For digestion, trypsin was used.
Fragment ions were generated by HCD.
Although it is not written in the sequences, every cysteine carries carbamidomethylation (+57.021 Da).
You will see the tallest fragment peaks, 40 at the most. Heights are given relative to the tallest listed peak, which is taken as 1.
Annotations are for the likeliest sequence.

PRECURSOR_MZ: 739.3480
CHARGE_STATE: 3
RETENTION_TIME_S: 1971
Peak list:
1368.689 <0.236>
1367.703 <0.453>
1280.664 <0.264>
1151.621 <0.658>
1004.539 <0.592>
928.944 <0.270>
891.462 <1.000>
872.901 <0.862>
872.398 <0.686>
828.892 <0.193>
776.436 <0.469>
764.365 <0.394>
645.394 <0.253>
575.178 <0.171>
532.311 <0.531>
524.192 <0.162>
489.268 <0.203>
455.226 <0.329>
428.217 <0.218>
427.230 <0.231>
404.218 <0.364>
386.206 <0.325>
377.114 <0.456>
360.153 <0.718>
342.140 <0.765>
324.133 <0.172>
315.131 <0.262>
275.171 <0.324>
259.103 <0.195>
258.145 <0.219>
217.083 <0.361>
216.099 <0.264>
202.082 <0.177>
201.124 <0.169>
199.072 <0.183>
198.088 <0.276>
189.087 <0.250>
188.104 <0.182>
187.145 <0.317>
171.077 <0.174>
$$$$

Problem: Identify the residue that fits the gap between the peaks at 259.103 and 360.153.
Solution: The residue mass of threonine (T) is 101.048, which matches the gap of 101.050.

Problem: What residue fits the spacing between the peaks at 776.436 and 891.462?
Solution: Delta = 115.026; match: aspartate (D) (residue mass 115.027).

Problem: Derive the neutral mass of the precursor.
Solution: The value is 2215.022 Da, the product of (m/z − 1.00728) and 3.

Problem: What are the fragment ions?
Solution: 275.171 -> y2 +QK, 404.218 -> y3 +E, 532.311 -> y4 +K, 645.394 -> y5 +L, 776.436 -> y6 +M, 891.462 -> y7 +D, 1004.539 -> y8 +I, 1151.621 -> y9 +F, 1280.664 -> y10 +E, 1367.703 -> y11 +S, 764.365 -> y12++ +C, 828.892 -> y13++ +E, 872.398 -> y14++ +S, 928.944 -> y15++ +I, 259.103 -> b3 +GSN, 360.153 -> b4 +T, 258.145 -> y2-NH3, 386.206 -> y3-H2O, 342.140 -> b4-H2O, 455.226 -> b5-H2O, 188.104 -> internal NT-CO, 189.087 -> internal SE-CO, 198.088 -> internal NT-H2O, 199.072 -> internal SE-H2O, 201.124 -> internal IS, 202.082 -> internal SN, 216.099 -> internal NT, 217.083 -> internal SE, 377.114 -> internal SEC, 872.901 -> y14++ 13C

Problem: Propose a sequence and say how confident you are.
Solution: GSNTISECSEFIDMLKEQK
Match probability: 0.99

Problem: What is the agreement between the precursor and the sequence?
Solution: The m/z should be 739.3452 in theory, so the error is +3.8 ppm.

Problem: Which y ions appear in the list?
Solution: y2, y3, y4, y5, y6, y7, y8, y9, y10, y11, y12, y13, y14 and y15.

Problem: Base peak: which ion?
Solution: The signal at m/z 891.462 is annotated y7: the last 7 residues (DMLKEQK), charge 1+.

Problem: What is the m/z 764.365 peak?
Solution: The ion y12++ accounts for m/z 764.365: the last 12 residues (CSEFIDMLKEQK), charge 2+.